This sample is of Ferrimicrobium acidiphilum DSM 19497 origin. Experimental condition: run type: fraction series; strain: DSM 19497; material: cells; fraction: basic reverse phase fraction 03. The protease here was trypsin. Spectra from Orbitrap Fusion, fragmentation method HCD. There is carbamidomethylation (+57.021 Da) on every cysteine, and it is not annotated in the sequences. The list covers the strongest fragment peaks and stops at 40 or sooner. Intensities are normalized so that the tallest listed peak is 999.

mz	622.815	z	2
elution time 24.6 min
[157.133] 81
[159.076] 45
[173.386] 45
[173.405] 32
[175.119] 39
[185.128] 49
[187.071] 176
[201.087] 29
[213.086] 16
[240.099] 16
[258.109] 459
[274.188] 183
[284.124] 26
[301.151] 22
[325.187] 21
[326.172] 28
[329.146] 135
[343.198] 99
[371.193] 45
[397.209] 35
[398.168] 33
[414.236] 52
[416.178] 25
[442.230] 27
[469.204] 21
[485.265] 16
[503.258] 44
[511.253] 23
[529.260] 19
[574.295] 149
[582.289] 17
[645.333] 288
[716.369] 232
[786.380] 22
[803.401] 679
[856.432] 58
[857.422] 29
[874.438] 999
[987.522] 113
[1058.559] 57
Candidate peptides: {"GEAIASAAANDVR": "confident, 99%"}
Modifications: none; Formula: C50H85N17O20; Calculated monoisotopic mass: 1243.6157 Da; Share of listed intensity explained: 92%; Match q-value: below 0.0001; Species: Ferrimicrobium acidiphilum; Peptide ends: one end was not made by the enzyme; Order taken from the database: G1-E2, N10-D11
Fragment assignments: int AI-CO = 157.133; a2 = 159.076; y1 = 175.119; int AI = 185.128; b2 = 187.071; int EA = 201.087; b3-H2O = 240.099; b3 = 258.109; y2 = 274.188; int ASAA = 301.151; int NDV = 329.146; a4 = 343.198; b4 = 371.193; a5 = 414.236; b5 = 442.230; y10-H2O++ = 485.265; y4 = 503.258; b6-H2O = 511.253; b6 = 529.260; y5 = 574.295; b7-H2O = 582.289; y6 = 645.333; y7 = 716.369; y8-NH3 = 786.380; y8 = 803.401; y9 = 874.438; y10 = 987.522; y11 = 1058.559